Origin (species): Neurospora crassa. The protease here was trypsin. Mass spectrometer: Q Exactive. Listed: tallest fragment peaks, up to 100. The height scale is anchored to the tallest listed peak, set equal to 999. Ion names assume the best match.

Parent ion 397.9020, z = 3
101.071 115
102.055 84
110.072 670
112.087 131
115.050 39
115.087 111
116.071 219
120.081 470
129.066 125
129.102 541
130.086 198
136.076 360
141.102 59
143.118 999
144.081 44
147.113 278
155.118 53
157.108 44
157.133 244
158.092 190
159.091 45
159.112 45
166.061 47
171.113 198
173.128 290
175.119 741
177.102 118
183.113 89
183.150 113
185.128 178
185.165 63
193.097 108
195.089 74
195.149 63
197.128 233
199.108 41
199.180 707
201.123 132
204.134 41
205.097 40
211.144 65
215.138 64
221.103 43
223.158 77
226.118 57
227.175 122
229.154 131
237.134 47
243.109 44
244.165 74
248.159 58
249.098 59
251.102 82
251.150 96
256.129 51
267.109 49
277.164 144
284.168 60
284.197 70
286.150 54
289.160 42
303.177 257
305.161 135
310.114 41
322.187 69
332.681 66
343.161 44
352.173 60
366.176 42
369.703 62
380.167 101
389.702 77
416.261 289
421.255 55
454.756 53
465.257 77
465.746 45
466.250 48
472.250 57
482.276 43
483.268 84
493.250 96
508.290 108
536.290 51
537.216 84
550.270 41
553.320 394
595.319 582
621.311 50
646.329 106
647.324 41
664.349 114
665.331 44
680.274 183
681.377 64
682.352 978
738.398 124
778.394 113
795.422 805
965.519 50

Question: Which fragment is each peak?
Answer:
175.119,y1 +R
303.177,y2 +Q
416.261,y3 +I
553.320,y4 +H
277.164,y4²⁺
681.377,y5 +Q
738.398,y6 +G
369.703,y6²⁺
795.422,y7 +G
454.756,y8²⁺ +I
965.519,y9 +G
483.268,y9²⁺
227.175,b2 +II
284.197,b3 +G
157.108,y1-H2O
158.092,y1-NH3
286.150,y2-NH3
536.290,y4-NH3
664.349,y5-NH3
332.681,y5-NH3²⁺
778.394,y7-NH3
389.702,y7-NH3²⁺
199.180,a2
243.109,int. GGQ
380.167,int. GGQH
101.071,Imm-Q
110.072,Imm-H
112.087,Imm-R-NH3

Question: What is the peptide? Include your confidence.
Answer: IIGIGGQHIQR, 0.99

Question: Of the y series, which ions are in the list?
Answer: y1, y2, y3, y4, y5, y6, y7, y8 and y9.

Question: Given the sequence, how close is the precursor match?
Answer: By calculation the m/z is 397.9034, which means an error of -3.5 ppm.

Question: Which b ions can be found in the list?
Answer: b2 and b3.

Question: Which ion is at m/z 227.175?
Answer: Peak at m/z 227.175, assigned b2: the first 2 residues (II), charge 1+.